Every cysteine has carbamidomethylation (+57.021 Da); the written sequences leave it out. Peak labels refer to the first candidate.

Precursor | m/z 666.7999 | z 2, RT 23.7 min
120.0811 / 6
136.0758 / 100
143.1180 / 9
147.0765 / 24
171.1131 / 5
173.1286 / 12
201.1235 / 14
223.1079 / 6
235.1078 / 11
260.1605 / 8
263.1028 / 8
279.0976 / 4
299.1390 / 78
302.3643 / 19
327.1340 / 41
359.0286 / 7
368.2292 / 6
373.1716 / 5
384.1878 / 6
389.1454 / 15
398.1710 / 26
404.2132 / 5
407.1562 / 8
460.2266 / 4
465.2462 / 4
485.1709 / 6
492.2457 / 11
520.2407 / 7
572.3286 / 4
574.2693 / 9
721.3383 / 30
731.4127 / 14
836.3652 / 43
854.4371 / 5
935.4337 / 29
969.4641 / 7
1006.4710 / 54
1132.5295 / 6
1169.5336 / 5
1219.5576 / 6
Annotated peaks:
460.23  y4+
574.27  y5+ +N
721.34  y6+ +F
836.37  y7+ +D
935.43  y8+ +V
1006.47  y9+ +A
1169.53  y10+ +Y
327.13  b2+ +YY
398.17  b3+ +A
299.14  a2+
143.12  int(AV-CO)
171.11  int(AV)
235.11  int(YA)
263.10  int(DF)
120.08  immonium F
136.08  immonium Y
Sequences that fit:
1. YYAVDFNNNGR [0.99]
Modifications: none
Mass error: -3.2 ppm
Explained intensity: 69%
Bond coverage: 7 of 10
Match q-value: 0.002
Measured neutral mass: 1331.585 Da

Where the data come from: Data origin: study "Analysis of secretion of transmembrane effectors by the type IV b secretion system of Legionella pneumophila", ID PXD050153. Species of origin: Legionella pneumophila. The peptides come from proteins digested with trypsin. Run on Q Exactive, fragmented with HCD.